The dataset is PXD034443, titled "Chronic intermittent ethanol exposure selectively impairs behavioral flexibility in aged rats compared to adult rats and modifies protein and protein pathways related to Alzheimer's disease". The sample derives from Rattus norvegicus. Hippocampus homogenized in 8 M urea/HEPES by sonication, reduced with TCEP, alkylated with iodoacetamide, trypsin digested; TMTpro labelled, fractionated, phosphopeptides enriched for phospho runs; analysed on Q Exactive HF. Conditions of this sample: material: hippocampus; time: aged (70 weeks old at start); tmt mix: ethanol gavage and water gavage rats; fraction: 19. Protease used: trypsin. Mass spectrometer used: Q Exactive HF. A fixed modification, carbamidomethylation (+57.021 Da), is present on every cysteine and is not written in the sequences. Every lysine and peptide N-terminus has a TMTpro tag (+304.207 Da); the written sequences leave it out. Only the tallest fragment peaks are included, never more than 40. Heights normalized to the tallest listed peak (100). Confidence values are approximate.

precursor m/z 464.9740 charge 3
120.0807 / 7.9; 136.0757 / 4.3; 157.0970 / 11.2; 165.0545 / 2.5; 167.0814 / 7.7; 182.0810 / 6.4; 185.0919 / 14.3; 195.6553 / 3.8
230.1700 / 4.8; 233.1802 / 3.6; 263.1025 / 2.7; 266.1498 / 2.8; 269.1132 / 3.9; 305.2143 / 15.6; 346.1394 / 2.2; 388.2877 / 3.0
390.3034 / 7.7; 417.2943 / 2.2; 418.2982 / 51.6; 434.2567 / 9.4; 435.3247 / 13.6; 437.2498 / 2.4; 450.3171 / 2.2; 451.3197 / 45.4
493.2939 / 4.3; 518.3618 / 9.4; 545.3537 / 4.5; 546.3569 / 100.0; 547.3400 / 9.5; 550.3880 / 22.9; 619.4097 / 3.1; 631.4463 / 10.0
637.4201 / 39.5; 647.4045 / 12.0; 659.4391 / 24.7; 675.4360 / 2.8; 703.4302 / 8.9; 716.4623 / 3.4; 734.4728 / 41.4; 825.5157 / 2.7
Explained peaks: 451.3197 = y1+ +K; 550.3880 = y2+ +V; 637.4201 = y3+ +S; 734.4728 = y4+ +P; 418.2982 = b1+ +L; 546.3569 = b2+ +Q; 659.4391 = b3+ +I; 619.4097 = y3-H2O+; 716.4623 = y4-H2O+; 825.5157 = b5-H2O+; 390.3034 = a1+; 518.3618 = a2+; 631.4463 = a3+; 157.0970 = internal PS-CO; 167.0814 = internal PS-H2O; 185.0919 = internal PS; 305.2143 = cleaved tag
Proposed peptides:
* LQIPSVK [confident, 99%]
Formula: C52[13C]14H115N11[15N]4O16 | Explained intensity: 77% | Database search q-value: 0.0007 | Neutral mass: 1391.900 Da | Order taken from the database: none